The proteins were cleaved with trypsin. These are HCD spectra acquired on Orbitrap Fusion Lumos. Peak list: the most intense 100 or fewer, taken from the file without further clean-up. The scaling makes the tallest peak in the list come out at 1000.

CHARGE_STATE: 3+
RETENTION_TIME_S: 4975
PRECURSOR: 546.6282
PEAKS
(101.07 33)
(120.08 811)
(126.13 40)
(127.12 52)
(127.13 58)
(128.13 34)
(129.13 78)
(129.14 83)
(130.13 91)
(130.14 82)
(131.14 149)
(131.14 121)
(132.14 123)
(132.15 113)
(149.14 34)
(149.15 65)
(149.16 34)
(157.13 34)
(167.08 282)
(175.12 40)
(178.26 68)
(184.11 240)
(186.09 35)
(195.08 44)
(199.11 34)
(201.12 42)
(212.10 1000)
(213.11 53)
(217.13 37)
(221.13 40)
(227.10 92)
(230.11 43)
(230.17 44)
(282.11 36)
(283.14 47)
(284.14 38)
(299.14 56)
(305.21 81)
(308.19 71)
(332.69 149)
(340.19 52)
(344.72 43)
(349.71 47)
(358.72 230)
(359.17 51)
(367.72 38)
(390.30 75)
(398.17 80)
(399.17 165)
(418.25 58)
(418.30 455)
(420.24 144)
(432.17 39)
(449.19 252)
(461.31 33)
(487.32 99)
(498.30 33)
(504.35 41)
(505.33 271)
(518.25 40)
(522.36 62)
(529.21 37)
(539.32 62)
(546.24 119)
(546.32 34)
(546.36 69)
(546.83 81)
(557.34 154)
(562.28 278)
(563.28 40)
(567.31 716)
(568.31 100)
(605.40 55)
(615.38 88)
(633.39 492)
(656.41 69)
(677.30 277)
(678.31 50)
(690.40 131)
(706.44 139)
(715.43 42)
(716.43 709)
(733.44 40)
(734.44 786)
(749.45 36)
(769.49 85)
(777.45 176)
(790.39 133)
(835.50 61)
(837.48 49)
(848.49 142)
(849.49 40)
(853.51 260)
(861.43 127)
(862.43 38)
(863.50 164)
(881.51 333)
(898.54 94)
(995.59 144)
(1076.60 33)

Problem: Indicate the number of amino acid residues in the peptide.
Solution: Number of residues: 12.

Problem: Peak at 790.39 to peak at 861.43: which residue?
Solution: The peaks are 71.04 apart, matching alanine (A) with residue mass 71.04.

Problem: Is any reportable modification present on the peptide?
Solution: Yes. The peptide carries the following: a TMTpro tag on the N-terminus and carbamidomethylation on C10.

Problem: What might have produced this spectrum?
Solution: [TMTpro]-DFPLALDIGC[Carbamidomethyl]GR
Conf.: very strong

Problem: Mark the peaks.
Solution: immonium F at 120.08, tag reporter at 126.13, tag reporter at 127.12, tag reporter at 127.13, tag reporter at 128.13, tag reporter at 129.13, tag reporter at 129.14, tag reporter at 130.13, tag reporter at 130.14, tag reporter at 131.14, tag reporter at 131.14, tag reporter at 132.14, tag reporter at 132.15, y1 at 175.12, whole tag at 305.21, b1 at 420.24, y4-NH3 at 432.17, y4 at 449.19, a2 at 539.32, y5 at 562.28, y5 isotope at 563.28, b2 at 567.31, b2 isotope at 568.31, y6 at 677.30, y6 isotope at 678.31, a4 at 749.45, b4 at 777.45, y7 at 790.39, b5 at 848.49, b5 isotope at 849.49, y8 at 861.43, y8 isotope at 862.43, b7 at 1076.60

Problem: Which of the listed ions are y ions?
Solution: y1, y4, y5, y6, y7 and y8.

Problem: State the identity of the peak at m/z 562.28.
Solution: The annotation at m/z 562.28 is y5, which stands for the last 5 residues (IGCGR), charge 1+.

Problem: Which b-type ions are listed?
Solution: b1, b2, b4, b5 and b7.

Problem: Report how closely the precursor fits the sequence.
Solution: Against the calculated m/z of 546.6262, the error is +3.7 ppm.